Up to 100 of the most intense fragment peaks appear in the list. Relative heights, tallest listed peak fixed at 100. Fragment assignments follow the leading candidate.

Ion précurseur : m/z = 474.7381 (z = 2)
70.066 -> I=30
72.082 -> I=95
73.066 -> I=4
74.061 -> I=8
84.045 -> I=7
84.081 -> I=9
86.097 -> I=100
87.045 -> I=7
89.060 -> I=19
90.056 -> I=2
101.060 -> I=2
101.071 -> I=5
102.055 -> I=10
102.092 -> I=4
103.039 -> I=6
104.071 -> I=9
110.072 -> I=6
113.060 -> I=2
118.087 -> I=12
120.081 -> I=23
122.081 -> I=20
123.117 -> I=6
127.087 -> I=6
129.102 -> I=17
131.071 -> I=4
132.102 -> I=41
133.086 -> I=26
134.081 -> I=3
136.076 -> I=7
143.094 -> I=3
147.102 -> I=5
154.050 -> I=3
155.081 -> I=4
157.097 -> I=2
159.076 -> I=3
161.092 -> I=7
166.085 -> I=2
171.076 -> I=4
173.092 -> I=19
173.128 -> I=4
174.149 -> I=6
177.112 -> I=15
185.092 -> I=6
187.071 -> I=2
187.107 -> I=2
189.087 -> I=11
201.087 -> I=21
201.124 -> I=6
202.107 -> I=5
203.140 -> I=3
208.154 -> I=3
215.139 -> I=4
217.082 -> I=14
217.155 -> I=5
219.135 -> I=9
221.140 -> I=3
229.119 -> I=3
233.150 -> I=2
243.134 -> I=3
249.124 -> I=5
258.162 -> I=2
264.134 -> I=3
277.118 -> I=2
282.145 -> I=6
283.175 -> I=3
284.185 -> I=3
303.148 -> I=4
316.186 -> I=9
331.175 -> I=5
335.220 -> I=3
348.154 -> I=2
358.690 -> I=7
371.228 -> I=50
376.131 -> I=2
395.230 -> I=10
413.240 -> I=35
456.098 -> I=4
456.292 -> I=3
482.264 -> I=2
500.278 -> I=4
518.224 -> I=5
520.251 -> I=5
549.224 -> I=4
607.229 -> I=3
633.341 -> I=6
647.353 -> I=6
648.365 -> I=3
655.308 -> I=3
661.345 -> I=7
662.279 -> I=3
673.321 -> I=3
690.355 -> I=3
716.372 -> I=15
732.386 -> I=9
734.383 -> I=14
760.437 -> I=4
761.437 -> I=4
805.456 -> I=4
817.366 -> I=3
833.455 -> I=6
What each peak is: 132.102 y1; 219.135 y2; 316.186 y3; 413.240 y4; 500.278 y5; 201.087 b2; 348.154 b3; 817.366 b8; 201.124 y2-H2O; 395.230 y4-H2O; 482.264 y5-H2O; 518.224 b5-H2O; 173.092 a2; 264.134 int. SPP-H2O; 282.145 int. SPP; 70.066 imm P; 74.061 imm T; 84.045 imm E-H2O; 86.097 imm L/I; 102.055 imm E; 120.081 imm F
Proposed peptide: AEFTSPPSL
Confidence: 99%
PTMs: none | Molecular formula: C43H65N9O15 | Theoretical neutral mass: 947.4600 Da | Precursor error: +1.7 ppm | Bonds covered: 7 of 8 | Taxon: Homo sapiens | Residues the ladder does not order: A1-E2

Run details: The sample was prepared from Homo sapiens. The sample: strain: HMy2.C1R transfected with HLA-B*40:02; material: B lymphoblastoid cells; extract: HLA class I-bound peptides (W6/32 immunoaffinity, acid elution). There was no protease digestion in this experiment. Fragmentation by HCD; spectra measured on Q Exactive.